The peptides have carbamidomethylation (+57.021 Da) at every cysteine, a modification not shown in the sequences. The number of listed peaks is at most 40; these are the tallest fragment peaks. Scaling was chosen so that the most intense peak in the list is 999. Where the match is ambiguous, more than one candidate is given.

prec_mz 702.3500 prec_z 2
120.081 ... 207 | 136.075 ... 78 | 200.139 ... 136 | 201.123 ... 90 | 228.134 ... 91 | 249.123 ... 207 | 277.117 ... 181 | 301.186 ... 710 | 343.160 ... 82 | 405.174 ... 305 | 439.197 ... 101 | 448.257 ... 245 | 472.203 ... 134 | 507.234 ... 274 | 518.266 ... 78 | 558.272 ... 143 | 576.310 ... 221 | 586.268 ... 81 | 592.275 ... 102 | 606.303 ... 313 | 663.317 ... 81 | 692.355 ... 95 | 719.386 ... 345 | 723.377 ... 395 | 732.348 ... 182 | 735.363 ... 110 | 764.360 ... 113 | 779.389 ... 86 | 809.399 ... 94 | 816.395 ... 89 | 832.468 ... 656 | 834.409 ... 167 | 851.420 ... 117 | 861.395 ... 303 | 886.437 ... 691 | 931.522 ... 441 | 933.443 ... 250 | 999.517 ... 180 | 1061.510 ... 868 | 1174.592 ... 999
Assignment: FEQIYFGAFPGK [high]
Mods: none
Chemical formula: C70H94N14O17
Calculated monoisotopic mass: 1402.6921 Da
Share of listed intensity explained: 37%
Cleavages seen: 7 of 11
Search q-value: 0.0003
Measured neutral mass: 1402.685 Da
Residues whose order the peaks leave open: F1-E2, G7-A8, P10-K12
Interpreted peaks: 301.186 is y3; 448.257 is y4; 576.310 is y6; 723.377 is y7; 886.437 is y8; 999.517 is y9; 277.117 is b2; 405.174 is b3; 518.266 is b4; 663.317 is b5-H2O; 249.123 is a2; 439.197 is internal YFGA; 120.081 is Imm-F; 136.075 is Imm-Y

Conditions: Sample origin: Polytomella sp. SAG 198.80. Sample conditions: strain: SAG 198.80; material: cells; medium: HBP medium with butyrate (1 gC/L); time: exponential growth phase. The protease used was trypsin. The instrument was Q Exactive HF.